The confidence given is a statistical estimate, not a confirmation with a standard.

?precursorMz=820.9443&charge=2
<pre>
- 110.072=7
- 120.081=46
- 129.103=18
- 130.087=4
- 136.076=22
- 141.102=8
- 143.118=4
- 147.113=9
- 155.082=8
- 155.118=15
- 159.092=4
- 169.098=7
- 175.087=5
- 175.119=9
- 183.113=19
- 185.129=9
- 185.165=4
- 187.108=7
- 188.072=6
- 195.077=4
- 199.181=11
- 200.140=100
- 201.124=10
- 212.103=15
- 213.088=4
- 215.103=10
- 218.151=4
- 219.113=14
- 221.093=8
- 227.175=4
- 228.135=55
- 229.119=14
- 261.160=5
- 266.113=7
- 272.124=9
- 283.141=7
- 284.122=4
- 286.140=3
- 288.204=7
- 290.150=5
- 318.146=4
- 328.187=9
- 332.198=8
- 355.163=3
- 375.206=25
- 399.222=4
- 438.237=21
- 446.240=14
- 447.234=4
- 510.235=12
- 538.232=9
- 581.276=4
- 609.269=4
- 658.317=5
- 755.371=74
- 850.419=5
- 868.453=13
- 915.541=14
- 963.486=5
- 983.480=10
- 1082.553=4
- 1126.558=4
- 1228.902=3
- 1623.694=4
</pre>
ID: NIFALVDLPGYGYAK (prob. 99%)
Calculated monoisotopic mass: 1639.8610 Da | Mass error: +8.0 ppm | Share of listed intensity explained: 71% | Bond coverage: 11 of 14 | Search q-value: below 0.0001 | Protein match: Probable GTP-binding protein EngB (engB, A0A0B7GTM2) | Location: 85-99 | Observed mass: 1639.874 Da | Residues the ladder does not order: N1-I2, G10-Y11, G12-Y13
Fragment ions: a2 = 200.140, y7 = 755.371, b2 = 228.135, F immonium = 120.081, b3 = 375.206, Y immonium = 136.076, y4 = 438.237, y1-H2O = 129.103, internal FA = 219.113, internal DL = 229.119, b4 = 446.240, y8 = 868.453, y2-NH3 = 201.124, y9 = 983.480, internal VD = 215.103, internal LVD = 328.187, y1 = 147.113, internal AL = 185.129, internal PGYGY = 538.232, internal IFA = 332.198, internal GY = 221.093, internal PG = 155.082, internal VD-CO = 187.108, y6 = 658.317, internal IF = 261.160, y2 = 218.151, y10 = 1082.553, internal PGY = 318.146, internal PGYGYA = 609.269, internal ALVD = 399.222, y1-NH3 = 130.087

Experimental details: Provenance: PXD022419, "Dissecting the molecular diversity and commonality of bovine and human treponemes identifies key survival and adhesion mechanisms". Sample conditions: material: cell pellet. The enzyme used for digestion was trypsin. Acquisition instrument: Q Exactive.